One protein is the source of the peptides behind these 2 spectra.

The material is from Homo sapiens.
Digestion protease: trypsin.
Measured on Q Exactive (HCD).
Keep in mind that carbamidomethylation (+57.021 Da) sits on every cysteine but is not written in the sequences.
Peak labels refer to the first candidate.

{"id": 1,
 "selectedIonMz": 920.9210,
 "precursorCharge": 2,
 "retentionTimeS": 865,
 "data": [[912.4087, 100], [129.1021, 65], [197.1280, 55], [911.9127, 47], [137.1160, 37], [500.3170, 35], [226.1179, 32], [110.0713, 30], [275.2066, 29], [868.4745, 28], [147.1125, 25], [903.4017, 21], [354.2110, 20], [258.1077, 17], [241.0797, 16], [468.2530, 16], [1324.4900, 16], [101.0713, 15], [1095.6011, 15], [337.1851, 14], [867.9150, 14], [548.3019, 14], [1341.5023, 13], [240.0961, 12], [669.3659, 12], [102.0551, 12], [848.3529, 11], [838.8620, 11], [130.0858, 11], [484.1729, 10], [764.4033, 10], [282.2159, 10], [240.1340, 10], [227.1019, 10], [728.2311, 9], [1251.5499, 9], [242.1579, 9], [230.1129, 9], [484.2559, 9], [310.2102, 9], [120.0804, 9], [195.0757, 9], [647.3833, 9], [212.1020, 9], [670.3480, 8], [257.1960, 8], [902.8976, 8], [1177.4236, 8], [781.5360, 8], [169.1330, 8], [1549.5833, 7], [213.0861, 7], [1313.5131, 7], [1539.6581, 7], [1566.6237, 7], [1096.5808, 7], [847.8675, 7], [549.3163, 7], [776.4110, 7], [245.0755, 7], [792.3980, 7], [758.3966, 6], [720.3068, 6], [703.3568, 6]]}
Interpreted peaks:
147.1125 y1 +K
275.2066 y2 +K
500.3170 y4 +PQ
647.3833 y5 +F
1095.6011 y8 +YRE
548.3019 y8(2+)
670.3480 y10(2+) +ED
258.1077 b2 +QE
1341.5023 b10
1566.6237 b12 +PQ
847.8675 b13(2+) +K
129.1021 y1-H2O
130.0858 y1-NH3
257.1960 y2-H2O
240.0961 b2-H2O
241.0797 b2-NH3
484.1729 b4-H2O
728.2311 b6-H2O
1177.4236 b9-NH3
1324.4900 b10-NH3
1549.5833 b12-NH3
838.8620 b13-H2O(2+)
101.0713 a1
230.1129 a2
911.9127 parent-H2O(2+)
912.4087 parent-NH3(2+)
226.1179 internal PQ
245.0755 internal ED
354.2110 internal PQK
102.0551 E immonium
120.0804 F immonium
Shortlist:
  QEEDEDYREFPQKK | high

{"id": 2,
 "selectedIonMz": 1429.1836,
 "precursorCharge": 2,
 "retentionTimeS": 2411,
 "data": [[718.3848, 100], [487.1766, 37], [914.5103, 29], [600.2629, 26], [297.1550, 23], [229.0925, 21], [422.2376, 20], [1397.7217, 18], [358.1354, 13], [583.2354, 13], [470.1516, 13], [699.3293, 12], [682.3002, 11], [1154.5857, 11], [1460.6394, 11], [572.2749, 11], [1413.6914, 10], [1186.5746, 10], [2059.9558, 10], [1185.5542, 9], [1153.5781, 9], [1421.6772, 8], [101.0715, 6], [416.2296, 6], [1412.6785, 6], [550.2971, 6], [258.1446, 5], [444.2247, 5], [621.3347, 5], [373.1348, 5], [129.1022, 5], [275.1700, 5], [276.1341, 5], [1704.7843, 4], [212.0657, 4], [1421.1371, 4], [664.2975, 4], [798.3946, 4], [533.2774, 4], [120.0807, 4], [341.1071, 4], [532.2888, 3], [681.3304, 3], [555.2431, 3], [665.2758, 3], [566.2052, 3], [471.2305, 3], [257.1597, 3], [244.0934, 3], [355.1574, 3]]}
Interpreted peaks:
275.1700 y2 +QK
422.2376 y3 +F
550.2971 y4 +Q
621.3347 y5 +A
718.3848 y6 +P
914.5103 y8 +PV
1397.7217 y12
2059.9558 y18
229.0925 b2 +NN
358.1354 b3 +E
487.1766 b4 +E
600.2629 b5 +L
699.3293 b6 +V
798.3946 b7 +V
129.1022 y1-H2O
257.1597 y2-H2O
258.1446 y2-NH3
532.2888 y4-H2O
533.2774 y4-NH3
1154.5857 y10-NH3
212.0657 b2-NH3
341.1071 b3-NH3
470.1516 b4-NH3
583.2354 b5-NH3
682.3002 b6-NH3
244.0934 internal NE
276.1341 internal QF
297.1550 internal PAQ
355.1574 internal PEQ
373.1348 internal NEE
444.2247 internal PAQF
101.0715 Q immonium
120.0807 F immonium
Shortlist:
  NNEELVVSASCKEPEQEPVPAQFQK | high

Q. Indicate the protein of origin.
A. Zinc finger protein 512 (ZNF512, Q96ME7).

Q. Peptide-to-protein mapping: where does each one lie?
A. QEEDEDYREFPQKK (107-120), NNEELVVSASCKEPEQEPVPAQFQK (530-554).

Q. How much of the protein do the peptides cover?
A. 39 of the 567 residues, or 7%.